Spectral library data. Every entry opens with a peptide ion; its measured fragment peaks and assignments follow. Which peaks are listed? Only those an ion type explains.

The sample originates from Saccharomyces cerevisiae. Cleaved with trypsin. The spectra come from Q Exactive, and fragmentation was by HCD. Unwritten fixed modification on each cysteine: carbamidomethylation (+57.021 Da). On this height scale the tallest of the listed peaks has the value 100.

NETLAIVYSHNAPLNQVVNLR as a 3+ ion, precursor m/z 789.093
136.075, 9 (imm. Y);
175.119, 13 (y1);
216.098, 33 (a2);
226.082, 34 (b2-H2O);
227.066, 10 (b2-NH3);
244.093, 59 (b2);
252.109, 9 (internal HN);
286.176, 18 (internal TLA);
327.129, 55 (b3-H2O);
345.140, 26 (b3);
402.245, 17 (y3);
440.214, 20 (b4-H2O);
501.313, 26 (y4);
511.249, 8 (b5-H2O);
526.814, 9 (y9++);
529.260, 17 (b5);
600.381, 22 (y5);
687.883, 20 (y12++);
728.438, 14 (y6);
731.399, 14 (y13++);
812.932, 19 (y14++);
842.481, 27 (y7);
862.466, 16 (y15++);
919.004, 17 (y16++);
946.012, 11 (y17-NH3++);
954.526, 32 (y17++);
1011.067, 16 (y18++);
1011.570, 25 (y18++ iso1);
1052.621, 100 (y9);
1061.590, 24 (y19++);
1123.657, 36 (y10);
1237.704, 30 (y11);
1374.766, 9 (y12);
1461.788, 14 (y13)
Match confidence: 99%

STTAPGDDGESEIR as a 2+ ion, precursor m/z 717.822
145.097, 3 (internal TA-CO);
155.081, 5 (internal PG);
161.092, 5 (a2);
171.076, 7 (b2-H2O);
173.092, 3 (internal TA);
175.119, 6 (y1);
189.087, 10 (b2);
226.118, 4 (internal APG);
270.108, 5 (internal PGD);
272.124, 51 (b3-H2O);
288.203, 15 (y2);
290.134, 9 (b3);
343.161, 26 (b4-H2O);
361.171, 4 (b4);
385.135, 6 (internal PGDD);
504.277, 9 (y4);
528.734, 3 (y10-H2O++);
537.738, 52 (y10++);
573.257, 6 (y11++);
690.341, 23 (y6);
805.367, 14 (y7);
920.394, 8 (y8);
977.417, 18 (y9);
1056.458, 4 (y10-H2O);
1074.469, 100 (y10);
1145.512, 6 (y11);
1246.546, 4 (y12)
Match confidence: 99%